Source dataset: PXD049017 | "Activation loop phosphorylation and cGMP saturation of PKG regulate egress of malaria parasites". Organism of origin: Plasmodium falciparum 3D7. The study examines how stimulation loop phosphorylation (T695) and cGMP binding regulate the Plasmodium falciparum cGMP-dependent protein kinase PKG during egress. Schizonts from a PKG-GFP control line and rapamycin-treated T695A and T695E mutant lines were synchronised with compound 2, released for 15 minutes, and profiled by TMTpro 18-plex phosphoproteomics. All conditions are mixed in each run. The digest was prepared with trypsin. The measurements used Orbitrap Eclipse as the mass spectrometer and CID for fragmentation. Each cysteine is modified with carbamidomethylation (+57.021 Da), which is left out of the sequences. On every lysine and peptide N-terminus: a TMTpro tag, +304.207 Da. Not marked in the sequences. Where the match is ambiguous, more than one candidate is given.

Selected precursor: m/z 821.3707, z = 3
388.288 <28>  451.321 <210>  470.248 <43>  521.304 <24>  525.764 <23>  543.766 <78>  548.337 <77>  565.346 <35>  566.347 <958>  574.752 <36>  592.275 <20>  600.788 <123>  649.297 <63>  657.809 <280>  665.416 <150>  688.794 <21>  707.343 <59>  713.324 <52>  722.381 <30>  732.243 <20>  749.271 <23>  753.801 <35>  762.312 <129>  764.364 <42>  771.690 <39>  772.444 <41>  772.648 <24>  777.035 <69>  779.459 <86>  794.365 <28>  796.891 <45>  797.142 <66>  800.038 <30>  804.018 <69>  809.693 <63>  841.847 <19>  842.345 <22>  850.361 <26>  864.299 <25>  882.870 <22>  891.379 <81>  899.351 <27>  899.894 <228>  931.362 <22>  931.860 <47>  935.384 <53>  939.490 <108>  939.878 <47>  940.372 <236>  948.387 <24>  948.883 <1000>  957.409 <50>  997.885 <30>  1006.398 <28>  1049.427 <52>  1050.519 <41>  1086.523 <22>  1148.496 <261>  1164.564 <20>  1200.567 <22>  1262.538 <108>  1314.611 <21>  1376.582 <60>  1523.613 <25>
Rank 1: S(+79.97)FSNDNVNNM(+15.99)CNVDK
Confidence in the match: favoured, 70%
Lower-ranked matches: SFS(+79.97)NDNVNNM(+15.99)CNVDK (outside chance, 25%)
Source protein: Uncharacterized protein (PF3D7_0108300, Q8I259) | Residues: 1006-1020 | Taxon: Plasmodium falciparum
Explained peaks, taking the likeliest candidate:
388.288 <28> [?]  451.321 <210> [y1]  470.248 <43> [y5^2+]  521.304 <24> [b2-H3PO4]  525.764 <23> [?]  543.766 <78> [y6^2+]  548.337 <77> [y2-H2O]  565.346 <35> [?]  566.347 <958> [y2]  574.752 <36> [?]  592.275 <20> [y7-NH3^2+]  600.788 <123> [y7^2+]  649.297 <63> [y8-NH3^2+]  657.809 <280> [y8^2+]  665.416 <150> [y3]  688.794 <21> [?]  707.343 <59> [y9^2+]  713.324 <52> [?]  722.381 <30> [b4-H3PO4]  732.243 <20> [?]  749.271 <23> [?]  753.801 <35> [?]  762.312 <129> [?]  764.364 <42> [y10^2+]  771.690 <39> [?]  772.444 <41> [?]  772.648 <24> [?]  777.035 <69> [?]  779.459 <86> [y4]  794.365 <28> [?]  796.891 <45> [?]  797.142 <66> [?]  800.038 <30> [prec-CH4SO^3+]  804.018 <69> [?]  809.693 <63> [?]  841.847 <19> [?]  842.345 <22> [?]  850.361 <26> [?]  864.299 <25> [?]  882.870 <22> [?]  891.379 <81> [?]  899.351 <27> [?]  899.894 <228> [?]  931.362 <22> [?]  931.860 <47> [?]  935.384 <53> [b5]  939.490 <108> [y5]  939.878 <47> [?]  940.372 <236> [?]  948.387 <24> [?]  948.883 <1000> [?]  957.409 <50> [?]  997.885 <30> [?]  1006.398 <28> [?]  1049.427 <52> [b6]  1050.519 <41> [b7-H3PO4]  1086.523 <22> [y6]  1148.496 <261> [b7]  1164.564 <20> [b8-H3PO4]  1200.567 <22> [y7]  1262.538 <108> [b8]  1314.611 <21> [y8]  1376.582 <60> [b9]  1523.613 <25> [b10]